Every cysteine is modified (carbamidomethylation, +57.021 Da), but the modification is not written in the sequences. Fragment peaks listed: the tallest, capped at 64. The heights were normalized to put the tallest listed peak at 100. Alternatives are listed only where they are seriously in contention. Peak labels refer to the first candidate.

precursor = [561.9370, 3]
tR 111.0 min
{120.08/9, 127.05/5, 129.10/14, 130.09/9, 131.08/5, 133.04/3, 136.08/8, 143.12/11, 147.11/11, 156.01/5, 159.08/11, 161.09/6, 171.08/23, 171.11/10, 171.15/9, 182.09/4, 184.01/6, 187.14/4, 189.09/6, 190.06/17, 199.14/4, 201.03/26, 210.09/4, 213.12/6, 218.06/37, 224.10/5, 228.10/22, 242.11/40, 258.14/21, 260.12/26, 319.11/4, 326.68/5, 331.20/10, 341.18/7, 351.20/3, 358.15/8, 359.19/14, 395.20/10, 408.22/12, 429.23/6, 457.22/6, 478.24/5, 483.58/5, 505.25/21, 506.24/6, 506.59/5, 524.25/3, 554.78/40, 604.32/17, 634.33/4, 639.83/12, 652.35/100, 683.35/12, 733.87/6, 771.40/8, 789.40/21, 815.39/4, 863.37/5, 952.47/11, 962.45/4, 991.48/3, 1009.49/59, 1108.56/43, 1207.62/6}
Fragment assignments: 147.11 y1 +K; 351.20 y3 +GF; 408.22 y4 +G; 652.35 y6 +PF; 326.68 y6++; 789.40 y7 +H; 395.20 y7++; 952.47 y8 +Y; 1009.49 y9 +G; 505.25 y9++; 1108.56 y10 +V; 554.78 y10++; 1207.62 y11 +V; 604.32 y11++; 639.83 y12++ +A; 683.35 y13++ +S; 733.87 y14++ +T; 218.06 b2 +GC; 319.11 b3 +T; 129.10 y1-H2O; 130.09 y1-NH3; 190.06 a2; 131.08 internal SA-CO; 143.12 internal AV-CO; 159.08 internal SA; 161.09 internal TS-CO; 171.08 internal TS-H2O; 171.11 internal AV; 171.15 internal VV-CO; 189.09 internal TS; 199.14 internal VV; 242.11 internal TSA-H2O; 258.14 internal SAV; 260.12 internal TSA; 358.15 internal GYH; 359.19 internal TSAV; 457.22 internal VGYH; 506.24 internal PFGGF; 120.08 imm(F); 133.04 imm(C(cam)); 136.08 imm(Y)
Rank 1: GCTSAVVGYHPFGGFK 0.99
Modifications: only the fixed ones | Elemental formula: C77H110N20O21S | Calculated mass: 1682.7875 Da | Share of listed intensity explained: 82% | Bond coverage: 12 of 15 | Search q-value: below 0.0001 | Measured neutral mass: 1682.789 Da

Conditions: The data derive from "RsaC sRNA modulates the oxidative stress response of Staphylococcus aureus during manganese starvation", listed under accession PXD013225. The biological material was derived from Staphylococcus aureus. Cytoplasmic protein extracts from cells grown 6 h, trypsin digestion, label-free spectral count nanoLC-MS/MS (TripleTOF 5600 or Q Exactive), in triplicate. Sample conditions: material: cytoplasmic proteins; method: label-free nanoLC-MS/MS. The proteins had been digested by trypsin.